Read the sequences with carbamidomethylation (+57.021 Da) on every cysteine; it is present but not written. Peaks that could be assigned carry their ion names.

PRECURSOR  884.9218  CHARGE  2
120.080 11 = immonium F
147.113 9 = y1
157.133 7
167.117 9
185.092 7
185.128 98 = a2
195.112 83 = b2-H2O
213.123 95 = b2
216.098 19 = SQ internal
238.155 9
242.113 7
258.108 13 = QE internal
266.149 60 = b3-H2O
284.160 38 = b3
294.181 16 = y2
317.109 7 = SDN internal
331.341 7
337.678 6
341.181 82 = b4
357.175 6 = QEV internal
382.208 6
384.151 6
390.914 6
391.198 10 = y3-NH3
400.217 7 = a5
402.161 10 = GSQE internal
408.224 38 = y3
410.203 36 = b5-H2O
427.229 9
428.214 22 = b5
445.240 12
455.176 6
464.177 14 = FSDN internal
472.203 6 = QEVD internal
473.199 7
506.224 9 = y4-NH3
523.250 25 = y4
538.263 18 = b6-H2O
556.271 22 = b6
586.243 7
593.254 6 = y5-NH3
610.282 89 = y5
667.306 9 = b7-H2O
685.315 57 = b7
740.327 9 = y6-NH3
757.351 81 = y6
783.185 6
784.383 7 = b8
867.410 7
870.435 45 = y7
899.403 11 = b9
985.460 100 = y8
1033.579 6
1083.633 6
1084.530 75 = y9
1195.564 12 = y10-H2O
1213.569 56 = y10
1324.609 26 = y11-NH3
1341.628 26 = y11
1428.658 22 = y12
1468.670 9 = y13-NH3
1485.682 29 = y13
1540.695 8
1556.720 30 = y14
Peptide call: [Delta:H(2)C(2)]-VSAGSQEVDIFSDNFK
Chance of being right: 90%
PTMs: an acetaldehyde adduct on the N-terminus | Monoisotopic mass: 1767.8315 Da | Precursor mass error: -1.4 ppm | Intensity explained: 91% | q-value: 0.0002

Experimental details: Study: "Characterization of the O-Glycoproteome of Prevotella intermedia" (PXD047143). Source organism: Prevotella intermedia ATCC 25611 = DSM 20706. Proteolytic enzyme: trypsin. Spectra were acquired on Orbitrap Fusion Lumos.